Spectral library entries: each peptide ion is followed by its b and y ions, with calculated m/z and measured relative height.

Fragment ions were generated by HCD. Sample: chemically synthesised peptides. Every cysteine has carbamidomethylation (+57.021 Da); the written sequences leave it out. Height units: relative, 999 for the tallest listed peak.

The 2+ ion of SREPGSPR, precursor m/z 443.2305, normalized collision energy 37
"711.342","30" "b7"
"642.321","290" "y6"
"614.289","360" "b6"
"527.257","120" "b5"
"513.278","999" "y5"
"470.236","30" "b4"
"416.225","130" "y4"
"399.714","40" "y7 2+"
"373.183","230" "b3"
"272.172","170" "y2"
"257.143","90" "y5 2+"
"244.140","180" "b2"
"175.119","549" "y1"

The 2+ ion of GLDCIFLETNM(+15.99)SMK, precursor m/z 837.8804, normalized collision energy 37
"1229.590","129" "y10"
"1116.506","822" "y9"
"969.438","580" "y8"
"856.354","612" "y7"
"727.311","644" "y6"
"706.323","129" "b6"
"626.264","387" "y5"
"559.254","113" "b5"
"512.221","354" "y4"
"446.170","516" "b4"
"365.185","596" "y3"
"286.140","822" "b3"
"278.153","226" "y2"
"171.113","999" "b2"
"147.113","322" "y1"

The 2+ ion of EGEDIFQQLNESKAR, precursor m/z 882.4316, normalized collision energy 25
"1589.744","60" "b14"
"1518.707","20" "b13"
"1448.749","40" "y12"
"1333.722","90" "y11"
"1303.580","70" "b11"
"1220.638","999" "y10"
"1174.537","30" "b10"
"1073.570","739" "y9"
"1060.495","90" "b9"
"947.411","120" "b8"
"945.511","699" "y8"
"819.352","120" "b7"
"817.910","290" "y14 2+"
"817.453","549" "y7"
"789.400","140" "y13 2+"
"724.878","360" "y12 2+"
"704.369","549" "y6"
"691.293","170" "b6"
"667.365","539" "y11 2+"
"610.823","330" "y10 2+"
"590.326","180" "y5"
"544.225","280" "b5"
"537.289","70" "y9 2+"
"461.283","320" "y4"
"431.141","370" "b4"
"374.251","100" "y3"
"316.114","60" "b3"
"246.156","220" "y2"
"187.071","20" "b2"
"175.119","210" "y1"

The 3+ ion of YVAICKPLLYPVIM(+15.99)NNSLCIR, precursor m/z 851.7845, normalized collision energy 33
"1495.740","64" "y12"
"1332.676","387" "y11"
"1235.624","113" "y10"
"1221.670","274" "b10"
"1136.555","451" "y9"
"1058.607","258" "b9"
"1023.471","500" "y8"
"945.523","193" "b8"
"876.436","999" "y7"
"832.439","97" "b7"
"762.393","435" "y6"
"735.386","81" "b6"
"666.842","290" "y11 2+"
"648.350","387" "y5"
"611.339","48" "b10 2+"
"607.291","48" "b5"
"568.781","48" "y9 2+"
"561.318","242" "y4"
"512.239","81" "y8 2+"
"473.265","97" "b8 2+"
"448.234","354" "y3"
"447.260","97" "b4"
"334.176","596" "b3"
"288.203","129" "y2"
"263.139","806" "b2"
"175.119","451" "y1"

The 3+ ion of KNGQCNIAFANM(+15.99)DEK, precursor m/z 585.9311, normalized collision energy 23
"1054.487","30" "y9"
"1033.488","40" "b9"
"941.403","769" "y8"
"886.420","260" "b8"
"870.366","999" "y7"
"815.383","250" "b7"
"805.340","30" "b14 2+"
"723.298","470" "y6"
"702.299","360" "b6"
"683.306","20" "b12 2+"
"652.261","270" "y5"
"588.256","50" "b5"
"552.766","20" "b10 2+"
"538.218","40" "y4"
"527.747","10" "y9 2+"
"517.248","50" "b9 2+"
"471.205","120" "y8 2+"
"443.714","140" "b8 2+"
"435.687","310" "y7 2+"
"428.225","30" "b4"
"408.195","370" "b7 2+"
"391.182","30" "y3"
"362.153","40" "y6 2+"
"351.653","190" "b6 2+"
"294.632","20" "b5 2+"
"276.155","30" "y2"
"147.113","40" "y1"

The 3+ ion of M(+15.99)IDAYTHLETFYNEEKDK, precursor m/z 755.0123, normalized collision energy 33
"1552.728","64" "y12"
"1415.669","376" "y11"
"1338.604","75" "b11"
"1302.585","687" "y10"
"1191.535","54" "b10"
"1173.542","623" "y9"
"1072.495","440" "y8"
"1058.497","172" "y17 2+"
"1001.955","999" "y16 2+"
"944.442","440" "y15 2+"
"925.426","601" "y7"
"908.923","193" "y14 2+"
"827.391","322" "y13 2+"
"776.868","591" "y12 2+"
"762.363","516" "y6"
"711.302","140" "b6"
"708.338","64" "y11 2+"
"648.320","322" "y5"
"596.271","54" "b10 2+"
"587.275","75" "y9 2+"
"545.747","54" "b9 2+"
"519.277","354" "y4"
"463.217","140" "y7 2+"
"390.235","430" "y3"
"376.154","279" "b3"
"262.140","408" "y2"
"261.127","408" "b2"
"147.113","172" "y1"

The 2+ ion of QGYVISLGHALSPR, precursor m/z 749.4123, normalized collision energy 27
"1369.759","30" "y13"
"1312.737","70" "y12"
"1226.653","30" "b12"
"1149.674","310" "y11"
"1139.621","50" "b11"
"1050.605","769" "y10"
"1026.537","50" "b10"
"955.500","50" "b9"
"937.521","999" "y9"
"850.489","280" "y8"
"737.405","699" "y7"
"685.383","110" "y13 2+"
"680.384","220" "y6"
"656.872","110" "y12 2+"
"648.335","60" "b6"
"575.341","110" "y11 2+"
"561.303","70" "b5"
"543.325","160" "y5"
"525.806","120" "y10 2+"
"472.288","100" "y4"
"469.264","90" "y9 2+"
"448.219","260" "b4"
"359.204","160" "y3"
"349.151","470" "b3"
"272.172","130" "y2"
"186.087","110" "b2"
"175.119","40" "y1"

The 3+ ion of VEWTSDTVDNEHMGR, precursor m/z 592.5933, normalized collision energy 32
"1361.575","160" "y12"
"1260.527","420" "y11"
"1173.495","210" "y10"
"1058.468","290" "y9"
"957.421","360" "y8"
"858.352","999" "y7"
"838.852","60" "y14 2+"
"774.331","390" "y13 2+"
"743.325","460" "y6"
"681.291","759" "y12 2+"
"630.767","939" "y11 2+"
"629.282","170" "y5"
"587.251","350" "y10 2+"
"529.738","410" "y9 2+"
"516.245","40" "b4"
"500.240","470" "y4"
"479.214","230" "y8 2+"
"429.680","200" "y7 2+"
"415.198","90" "b3"
"372.166","120" "y6 2+"
"363.181","380" "y3"
"250.624","50" "y4 2+"
"232.140","380" "y2"
"229.118","849" "b2"
"175.119","110" "y1"

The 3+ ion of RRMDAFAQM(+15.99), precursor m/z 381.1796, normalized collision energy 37
"777.382","30" "b6"
"630.314","30" "b5"
"559.277","20" "b4"
"488.743","10" "b8 2+"
"424.713","90" "b7 2+"
"389.195","330" "b6 2+"
"315.661","290" "b5 2+"
"280.142","999" "b4 2+"
"166.053","140" "y1"
"157.108","30" "b2 2+"

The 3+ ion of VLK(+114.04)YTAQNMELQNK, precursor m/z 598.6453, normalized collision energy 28
"1339.631","70" "y11"
"1176.568","230" "y10"
"1075.520","160" "y9"
"1032.547","120" "b8"
"1004.483","210" "y8"
"918.504","190" "b7"
"876.424","889" "y7"
"847.930","190" "y13 2+"
"791.388","739" "y12 2+"
"790.446","290" "b6"
"767.390","240" "b12 2+"
"762.381","659" "y6"
"719.409","160" "b5"
"670.319","120" "y11 2+"
"631.341","999" "y5"
"618.361","90" "b4"
"582.297","50" "b9 2+"
"516.777","100" "b8 2+"
"502.745","40" "y8 2+"
"502.298","629" "y4"
"459.756","50" "b7 2+"
"455.298","270" "b3"
"395.727","50" "b6 2+"
"389.214","230" "y3"
"261.156","410" "y2"
"213.160","460" "b2"
"147.113","110" "y1"

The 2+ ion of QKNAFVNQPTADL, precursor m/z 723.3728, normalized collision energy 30
"1128.580","40" "b10"
"1004.505","50" "y9"
"930.479","270" "b8"
"857.436","40" "y8"
"802.421","120" "b7"
"758.368","110" "y7"
"688.378","100" "b6"
"657.826","60" "b12 2+"
"644.325","80" "y6"
"600.312","60" "b11 2+"
"589.309","60" "b5"
"564.793","80" "b10 2+"
"516.266","999" "y5"
"465.743","80" "b8 2+"
"442.241","50" "b4"
"419.214","50" "y4"
"371.204","50" "b3"
"318.166","50" "y3"
"247.129","200" "y2"
"132.102","80" "y1"

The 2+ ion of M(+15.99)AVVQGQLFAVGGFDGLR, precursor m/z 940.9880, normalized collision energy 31
"1563.828","120" "y15"
"1464.759","200" "y14"
"1336.701","370" "y13"
"1279.679","70" "y12"
"1151.621","210" "y11"
"1061.545","30" "b10"
"1038.537","330" "y10"
"990.508","20" "b9"
"891.468","320" "y9"
"843.439","50" "b8"
"820.431","210" "y8"
"730.355","60" "b7"
"721.363","529" "y7"
"664.341","80" "y6"
"607.320","20" "y5"
"602.297","30" "b6"
"545.275","60" "b5"
"460.251","50" "y4"
"417.217","180" "b4"
"345.224","430" "y3"
"318.148","999" "b3"
"219.080","509" "b2"
"175.119","80" "y1"